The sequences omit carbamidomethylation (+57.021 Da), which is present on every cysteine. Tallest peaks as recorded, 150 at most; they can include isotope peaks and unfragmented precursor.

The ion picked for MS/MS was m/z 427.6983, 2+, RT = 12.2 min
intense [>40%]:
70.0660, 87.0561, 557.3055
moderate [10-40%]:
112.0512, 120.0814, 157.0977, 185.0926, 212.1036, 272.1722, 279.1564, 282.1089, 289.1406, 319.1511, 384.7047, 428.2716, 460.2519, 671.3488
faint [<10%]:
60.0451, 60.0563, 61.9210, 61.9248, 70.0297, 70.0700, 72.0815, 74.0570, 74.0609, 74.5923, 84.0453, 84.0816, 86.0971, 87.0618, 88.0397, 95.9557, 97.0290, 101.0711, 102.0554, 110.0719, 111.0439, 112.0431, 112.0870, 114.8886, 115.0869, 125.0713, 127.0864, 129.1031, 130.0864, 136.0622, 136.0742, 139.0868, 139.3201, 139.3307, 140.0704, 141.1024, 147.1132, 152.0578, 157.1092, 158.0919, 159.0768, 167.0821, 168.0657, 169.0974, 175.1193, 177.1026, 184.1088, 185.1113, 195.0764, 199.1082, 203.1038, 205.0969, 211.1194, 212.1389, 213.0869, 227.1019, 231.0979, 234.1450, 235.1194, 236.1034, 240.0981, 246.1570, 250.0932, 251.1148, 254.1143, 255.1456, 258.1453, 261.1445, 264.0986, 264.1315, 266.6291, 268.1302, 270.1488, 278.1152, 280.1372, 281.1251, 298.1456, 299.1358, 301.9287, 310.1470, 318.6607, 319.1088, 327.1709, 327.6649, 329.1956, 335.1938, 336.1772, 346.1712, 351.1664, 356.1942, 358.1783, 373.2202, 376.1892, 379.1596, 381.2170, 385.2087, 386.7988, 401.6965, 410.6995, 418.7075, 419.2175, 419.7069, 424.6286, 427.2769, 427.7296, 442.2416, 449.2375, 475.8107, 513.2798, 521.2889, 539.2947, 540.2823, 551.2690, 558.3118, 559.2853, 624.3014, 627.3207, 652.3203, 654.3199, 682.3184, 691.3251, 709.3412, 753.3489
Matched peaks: y1 at 147.1132 | y3 at 381.2170 | y5 at 624.3014 | y6 at 753.3489 | b2 at 231.0979 | y1-H2O at 129.1031 | y1-NH3 at 130.0864 | b2-H2O at 213.0869 | a1 at 74.0609 | a2 at 203.1038 | Imm-S at 60.0451 | Imm-E-H2O at 84.0453 | Imm-K-NH3 at 84.0816 | Imm-N at 87.0561 | Imm-E at 102.0554 | Imm-F at 120.0814
Peptide candidates:
#1 TEENSFK (toss-up, 55%)
#2 something unlisted (toss-up, 45%)
Observed mass: 853.382 Da
Likely also present: SPNPSTPR/2 at m/z 428.22, with y1 at 175.1193 | b2 at 185.0926 | y2 at 272.1722 | b3 at 299.1358 | y3 at 373.2202 | y4 at 460.2519 | y5 at 557.3055 | y6 at 671.3488

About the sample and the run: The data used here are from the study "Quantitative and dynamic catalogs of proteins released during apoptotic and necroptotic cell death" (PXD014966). Sampled organism(s): Homo sapiens. Protein digestion was performed with trypsin. Fragmentation by HCD.